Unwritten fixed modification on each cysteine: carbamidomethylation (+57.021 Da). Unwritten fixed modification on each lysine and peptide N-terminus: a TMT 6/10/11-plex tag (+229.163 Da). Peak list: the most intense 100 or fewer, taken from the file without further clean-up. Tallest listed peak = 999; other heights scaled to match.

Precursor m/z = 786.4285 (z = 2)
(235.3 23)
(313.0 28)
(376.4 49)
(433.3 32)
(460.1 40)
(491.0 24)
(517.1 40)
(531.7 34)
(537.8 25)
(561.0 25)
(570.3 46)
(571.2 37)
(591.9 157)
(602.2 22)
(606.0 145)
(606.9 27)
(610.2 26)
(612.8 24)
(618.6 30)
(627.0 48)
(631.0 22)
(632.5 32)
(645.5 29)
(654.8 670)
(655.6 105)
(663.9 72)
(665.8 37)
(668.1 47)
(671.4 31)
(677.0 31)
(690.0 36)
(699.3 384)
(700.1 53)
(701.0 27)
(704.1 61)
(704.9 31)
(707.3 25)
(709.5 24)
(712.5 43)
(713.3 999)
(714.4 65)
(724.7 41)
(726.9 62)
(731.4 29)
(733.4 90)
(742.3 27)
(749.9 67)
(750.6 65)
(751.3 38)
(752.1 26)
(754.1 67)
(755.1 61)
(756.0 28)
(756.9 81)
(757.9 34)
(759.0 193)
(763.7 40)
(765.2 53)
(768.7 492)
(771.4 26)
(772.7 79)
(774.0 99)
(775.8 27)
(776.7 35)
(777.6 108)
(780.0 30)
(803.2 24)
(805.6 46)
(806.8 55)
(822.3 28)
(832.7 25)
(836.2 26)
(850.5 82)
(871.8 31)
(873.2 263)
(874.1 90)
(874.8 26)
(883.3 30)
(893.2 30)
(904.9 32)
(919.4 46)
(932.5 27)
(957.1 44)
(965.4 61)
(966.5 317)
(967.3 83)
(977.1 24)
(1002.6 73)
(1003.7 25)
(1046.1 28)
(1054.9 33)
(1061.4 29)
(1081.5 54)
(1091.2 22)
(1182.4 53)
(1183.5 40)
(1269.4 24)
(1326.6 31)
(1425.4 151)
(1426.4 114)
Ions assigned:
y5	491.0
y6	606.0
y9	873.2
b3	570.3
b4	699.3
b7	966.5
b8	1081.5
b9	1182.4
b11	1326.6
b12	1425.4
b6-NH3	850.5
precursor-H2O^2	777.6
y6 isotope	606.9
b4 isotope	700.1
y9 isotope	874.1
b7 isotope	967.3
b9 isotope	1183.5
b12 isotope	1426.4
Possible peptides:
- LQVEPAVDTSGVQ: confident
PTMs: only the fixed ones
Chemical formula: C65[13C]4H115N16[15N]O24
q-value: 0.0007
Protein: Filamin-A (FLNA, P21333)

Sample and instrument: The specimen is from Homo sapiens. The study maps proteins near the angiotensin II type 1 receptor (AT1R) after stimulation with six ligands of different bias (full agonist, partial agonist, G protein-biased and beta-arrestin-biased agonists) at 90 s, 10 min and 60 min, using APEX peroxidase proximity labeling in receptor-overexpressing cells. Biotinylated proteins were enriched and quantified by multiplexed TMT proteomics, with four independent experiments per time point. Sample details: material: cells (streptavidin-enriched proximity-labeled proteins); genotype: doxycycline-inducible AT1R-APEX overexpression; extract: biotin-streptavidin enrichment; method: TMT multiplexed labeling, Orbitrap. Proteolysis was carried out with trypsin. Frag. method: CID. Fragments were measured at unit resolution, so match them within 0.5 m/z.